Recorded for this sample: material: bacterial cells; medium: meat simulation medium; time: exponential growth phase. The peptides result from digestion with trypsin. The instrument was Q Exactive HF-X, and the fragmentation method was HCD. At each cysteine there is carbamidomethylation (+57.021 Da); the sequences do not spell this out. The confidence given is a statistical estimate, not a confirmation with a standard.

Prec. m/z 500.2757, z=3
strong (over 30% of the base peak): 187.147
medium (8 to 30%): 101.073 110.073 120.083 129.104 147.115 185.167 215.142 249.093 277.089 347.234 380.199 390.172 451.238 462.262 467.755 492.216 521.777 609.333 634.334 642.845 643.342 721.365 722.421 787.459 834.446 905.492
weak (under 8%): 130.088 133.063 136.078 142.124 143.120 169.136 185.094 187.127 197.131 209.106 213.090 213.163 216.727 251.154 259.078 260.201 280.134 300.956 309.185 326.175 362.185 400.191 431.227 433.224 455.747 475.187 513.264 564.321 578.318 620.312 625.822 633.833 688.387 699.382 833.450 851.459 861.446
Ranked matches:
* TIELHALTKPDFN: 0.50
* TIEIHALTKPDFN: 0.50
The I/L forms fit the peaks equally well.
Observed mass: 1497.805 Da
Fragment assignments (best match):
* 110.073 = immonium H
* 120.083 = immonium F
* 133.063 = y1
* 185.094 = internal PD-CO
* 187.147 = a2
* 197.131 = b2-H2O
* 209.106 = internal HA
* 213.090 = internal PD
* 215.142 = b2
* 251.154 = internal LH
* 280.134 = y2
* 326.175 = b3-H2O
* 362.185 = internal ELH-H2O
* 380.199 = internal ELH
* 451.238 = internal ELHA
* 475.187 = y4-NH3
* 492.216 = y4
* 513.264 = y9-NH3^2
* 521.777 = y9^2
* 578.318 = y10^2
* 620.312 = y5
* 633.833 = y11-H2O^2
* 634.334 = y11-NH3^2
* 642.845 = y11^2
* 643.342 = y11^2 13C
* 699.382 = y12^2
* 721.365 = y6
* 834.446 = y7
* 905.492 = y8